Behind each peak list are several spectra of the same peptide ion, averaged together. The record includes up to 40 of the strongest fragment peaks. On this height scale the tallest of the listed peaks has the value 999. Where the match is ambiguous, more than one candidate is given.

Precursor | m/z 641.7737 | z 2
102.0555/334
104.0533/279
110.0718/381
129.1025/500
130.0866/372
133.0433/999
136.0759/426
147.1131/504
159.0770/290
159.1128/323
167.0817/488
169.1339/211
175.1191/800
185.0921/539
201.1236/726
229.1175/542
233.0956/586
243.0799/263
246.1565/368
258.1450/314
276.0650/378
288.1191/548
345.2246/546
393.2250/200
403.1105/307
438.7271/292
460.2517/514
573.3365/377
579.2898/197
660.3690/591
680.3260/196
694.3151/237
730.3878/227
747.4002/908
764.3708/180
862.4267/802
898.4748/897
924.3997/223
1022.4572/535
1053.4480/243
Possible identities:
1) EMC[Carbamidomethyl]DSSIDVAR 99%
Chemical formula: C49H83N15O21S2
Calculated monoisotopic mass: 1281.5329 Da
Bonds covered: 9 of 10
Residues the ladder does not order: E1-M2
Peak assignments: C(cam) immonium at 133.0433 | y7+ at 747.4002 | y8+ at 862.4267 | y1+ at 175.1191 | internal SI at 201.1236 | y6+ at 660.3690 | a2+ at 233.0956 | y3+ at 345.2246 | internal ID at 229.1175 | y9+ at 1022.4572 | y4+ at 460.2517 | internal C[Carbamidomethyl]D at 276.0650 | y5+ at 573.3365 | y2+ at 246.1565 | a1+ at 102.0555 | b3-H2O+ at 403.1105 | M immonium at 104.0533 | b2-H2O+ at 243.0799

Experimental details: The sample was sourced from Escherichia coli. Fragmented using HCD.